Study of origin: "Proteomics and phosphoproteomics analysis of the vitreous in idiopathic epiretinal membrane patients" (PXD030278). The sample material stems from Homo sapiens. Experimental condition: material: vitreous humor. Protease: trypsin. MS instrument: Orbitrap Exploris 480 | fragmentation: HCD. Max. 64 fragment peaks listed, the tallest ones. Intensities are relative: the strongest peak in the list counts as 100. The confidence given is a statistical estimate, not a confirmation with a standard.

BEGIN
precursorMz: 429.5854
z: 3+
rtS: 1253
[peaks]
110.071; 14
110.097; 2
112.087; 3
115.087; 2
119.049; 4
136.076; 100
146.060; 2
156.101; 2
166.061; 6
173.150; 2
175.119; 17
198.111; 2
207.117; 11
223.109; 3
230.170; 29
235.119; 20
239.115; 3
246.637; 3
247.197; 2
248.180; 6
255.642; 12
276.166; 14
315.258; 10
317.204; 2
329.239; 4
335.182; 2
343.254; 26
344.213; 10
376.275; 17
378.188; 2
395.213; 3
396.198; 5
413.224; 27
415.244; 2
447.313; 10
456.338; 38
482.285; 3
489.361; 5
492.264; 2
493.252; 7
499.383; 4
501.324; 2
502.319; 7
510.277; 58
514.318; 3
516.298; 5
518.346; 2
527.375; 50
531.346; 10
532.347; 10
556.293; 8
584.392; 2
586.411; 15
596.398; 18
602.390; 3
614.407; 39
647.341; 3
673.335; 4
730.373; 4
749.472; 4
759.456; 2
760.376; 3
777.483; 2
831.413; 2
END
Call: [TMT6plex]-LLASYPHTR [very strong, 99%]
PTMs: a TMT 6/10/11-plex tag on the N-terminus; Intensity explained: 78%; Bonds covered: 8 of 8; Protein match: Beta-1,3-N-acetylglucosaminyltransferase lunatic fringe (LFNG, Q8NES3); Protein positions: 213-221
What each peak is: 175.119 (y1); 276.166 (y2); 413.224 (y3); 207.117 (y3(2+)); 510.277 (y4); 255.642 (y4(2+)); 673.335 (y5); 760.376 (y6); 831.413 (y7); 343.254 (b1); 456.338 (b2); 527.375 (b3); 614.407 (b4); 395.213 (y3-H2O); 396.198 (y3-NH3); 198.111 (y3-H2O(2+)); 492.264 (y4-H2O); 493.252 (y4-NH3); 246.637 (y4-H2O(2+)); 596.398 (b4-H2O); 759.456 (b5-H2O); 315.258 (a1); 499.383 (a3); 586.411 (a4); 235.119 (PH internal); 239.115 (HT internal); 110.071 (immonium H); 112.087 (immonium R-NH3); 136.076 (immonium Y); 230.170 (tag ion)